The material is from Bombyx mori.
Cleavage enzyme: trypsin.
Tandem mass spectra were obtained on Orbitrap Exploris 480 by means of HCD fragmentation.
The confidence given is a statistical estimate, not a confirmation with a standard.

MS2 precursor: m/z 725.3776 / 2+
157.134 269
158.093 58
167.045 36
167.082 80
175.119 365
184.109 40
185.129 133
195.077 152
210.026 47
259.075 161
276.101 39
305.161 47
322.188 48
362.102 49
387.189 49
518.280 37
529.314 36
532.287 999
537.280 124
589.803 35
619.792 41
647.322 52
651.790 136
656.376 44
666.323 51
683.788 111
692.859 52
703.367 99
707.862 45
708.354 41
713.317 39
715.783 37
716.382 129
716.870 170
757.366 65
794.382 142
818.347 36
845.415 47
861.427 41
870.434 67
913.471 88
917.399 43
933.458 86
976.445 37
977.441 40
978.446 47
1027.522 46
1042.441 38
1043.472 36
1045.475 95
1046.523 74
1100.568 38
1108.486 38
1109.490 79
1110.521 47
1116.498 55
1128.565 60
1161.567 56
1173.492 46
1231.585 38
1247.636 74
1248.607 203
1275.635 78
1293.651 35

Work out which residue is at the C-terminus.
That is arginine (R).

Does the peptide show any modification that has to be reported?
No modifications to list.

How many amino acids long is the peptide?
Residues: 12.

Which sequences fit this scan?
ALSDLRQENTFR (very high)

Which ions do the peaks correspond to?
175.119  y_1
322.188  y_2
537.280  y_4
666.323  y_5
794.382  y_6
532.287  y_8^2+
589.803  y_9^2+
185.129  b_2
387.189  b_4
656.376  b_6
913.471  b_8
1027.522  b_9
1128.565  b_10
1275.635  b_11
158.093  y_1-NH3
305.161  y_2-NH3
933.458  y_7-NH3
1161.567  y_9-NH3
1248.607  y_10-NH3
157.134  a_2
1100.568  a_10
1247.636  a_11
716.870  prec-NH3^2+